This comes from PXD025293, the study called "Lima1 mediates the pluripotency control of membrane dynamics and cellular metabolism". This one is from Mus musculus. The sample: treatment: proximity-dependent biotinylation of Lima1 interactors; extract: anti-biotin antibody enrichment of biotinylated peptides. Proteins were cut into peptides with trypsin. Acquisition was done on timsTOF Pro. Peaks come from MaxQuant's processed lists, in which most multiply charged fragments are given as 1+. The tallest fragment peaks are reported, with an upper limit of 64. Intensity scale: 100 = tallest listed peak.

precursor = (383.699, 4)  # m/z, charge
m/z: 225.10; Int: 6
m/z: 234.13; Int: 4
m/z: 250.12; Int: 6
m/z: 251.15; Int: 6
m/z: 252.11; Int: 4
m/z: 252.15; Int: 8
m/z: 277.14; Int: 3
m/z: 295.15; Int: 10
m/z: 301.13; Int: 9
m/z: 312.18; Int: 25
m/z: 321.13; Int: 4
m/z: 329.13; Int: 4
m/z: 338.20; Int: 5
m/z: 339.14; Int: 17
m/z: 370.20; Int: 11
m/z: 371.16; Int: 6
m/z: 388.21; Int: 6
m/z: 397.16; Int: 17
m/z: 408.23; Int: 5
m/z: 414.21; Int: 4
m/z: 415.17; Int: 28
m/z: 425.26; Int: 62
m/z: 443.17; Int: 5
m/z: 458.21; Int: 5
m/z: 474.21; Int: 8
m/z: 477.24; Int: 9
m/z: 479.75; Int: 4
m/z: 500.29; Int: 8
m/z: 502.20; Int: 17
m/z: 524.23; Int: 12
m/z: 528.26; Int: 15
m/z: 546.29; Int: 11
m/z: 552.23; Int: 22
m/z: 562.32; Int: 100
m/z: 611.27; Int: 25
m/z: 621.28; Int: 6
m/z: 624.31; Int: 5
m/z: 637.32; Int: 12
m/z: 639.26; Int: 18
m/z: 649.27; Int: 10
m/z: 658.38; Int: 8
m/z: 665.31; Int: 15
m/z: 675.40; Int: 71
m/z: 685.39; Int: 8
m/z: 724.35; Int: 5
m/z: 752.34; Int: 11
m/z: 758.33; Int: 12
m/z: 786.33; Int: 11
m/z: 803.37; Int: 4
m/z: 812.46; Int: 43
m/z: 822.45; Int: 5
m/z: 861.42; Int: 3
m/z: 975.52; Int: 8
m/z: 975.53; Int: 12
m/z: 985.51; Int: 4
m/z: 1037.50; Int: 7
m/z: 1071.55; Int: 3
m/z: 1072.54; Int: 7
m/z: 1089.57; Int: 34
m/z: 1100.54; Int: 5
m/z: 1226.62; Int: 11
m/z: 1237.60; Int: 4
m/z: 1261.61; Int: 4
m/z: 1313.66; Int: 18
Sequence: AFSHNYHLHIHR
Probability correct: 0.99
Elemental formula: C70H98N24O16
Calculated mass: 1530.7593 Da
Intensity explained: 65%
Cleavages seen: 9 of 11
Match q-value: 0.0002
Protein match: Predicted gene, EG630579 (Zfp808, Q6P8L0)
Fragment ions:
225.10,int SH
251.15,int HL
252.11,int HN
295.15,y2-NH3+
301.13,int YH
312.18,y2+
321.13,int SHN-H2O
338.20,y5++
339.14,int SHN
388.21,int HLH
408.23,y3-NH3+
414.21,int YHL
415.17,int HNY
425.26,y3+
479.75,y7-NH3++
502.20,int SHNY
528.26,int NYHL
552.23,int HNYH
562.32,y4+
658.38,y5-NH3+
675.40,y5+
812.46,y6+
975.53,y7+
1072.54,y8-NH3+
1089.57,y8+
1226.62,y9+
1313.66,y10+